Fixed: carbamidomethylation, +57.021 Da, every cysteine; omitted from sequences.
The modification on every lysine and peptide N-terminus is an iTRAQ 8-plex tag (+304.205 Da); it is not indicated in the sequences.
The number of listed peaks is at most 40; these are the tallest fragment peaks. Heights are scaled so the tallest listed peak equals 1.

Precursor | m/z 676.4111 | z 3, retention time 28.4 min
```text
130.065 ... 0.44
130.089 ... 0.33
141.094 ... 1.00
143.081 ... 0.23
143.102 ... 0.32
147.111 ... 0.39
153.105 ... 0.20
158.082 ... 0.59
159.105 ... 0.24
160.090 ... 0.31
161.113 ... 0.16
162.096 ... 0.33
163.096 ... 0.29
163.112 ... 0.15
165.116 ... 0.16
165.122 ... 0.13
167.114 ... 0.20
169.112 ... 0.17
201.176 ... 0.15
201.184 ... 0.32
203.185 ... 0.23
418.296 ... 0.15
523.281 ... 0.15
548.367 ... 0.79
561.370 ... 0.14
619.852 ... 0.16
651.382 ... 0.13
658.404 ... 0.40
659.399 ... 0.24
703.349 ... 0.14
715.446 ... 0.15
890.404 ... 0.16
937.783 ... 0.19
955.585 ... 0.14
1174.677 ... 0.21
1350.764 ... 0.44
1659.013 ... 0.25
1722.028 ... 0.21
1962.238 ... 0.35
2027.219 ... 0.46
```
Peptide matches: {"AM(ox)KPWIQPK": 0.90}
Mods: oxidation on M2; Calculated mass: 2026.2166 Da; Share of listed intensity explained: 17%; Bonds covered: 4 of 8; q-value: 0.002; Protein: Alpha-S2-casein (CSN1S2, P02663); Taxon: Bos taurus; Neutral mass: 2026.211 Da; Order not shown by the fragments: A1-M2, P4-W5, I6-Q7, P8-K9
Interpreted peaks: [(523.28, "b2"), (548.37, "y2"), (619.85, "b5²⁺"), (659.40, "y3-NH3"), (955.59, "b3"), (2027.22, "precursor")]

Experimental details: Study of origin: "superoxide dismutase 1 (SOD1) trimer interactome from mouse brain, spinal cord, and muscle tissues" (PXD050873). The sample analysed here came from Mus musculus. The study seeks proteins that bind SOD1 oligomers (trimers) in mouse tissues. Purified SOD1 proteins were coupled to magnetic beads and used as bait in pull-downs from wild-type mouse brain, spinal cord and skeletal muscle lysates, and bound proteins were identified by mass spectrometry; the runs here cover spinal cord and skeletal muscle pull-downs with two SOD1 mutant baits. The sample: genotype: wild type; material: skeletal muscle; extract: bead-bound proteins from SOD1 pull-down. Digestion enzyme: trypsin. Acquired on 5800 TOF/TOF.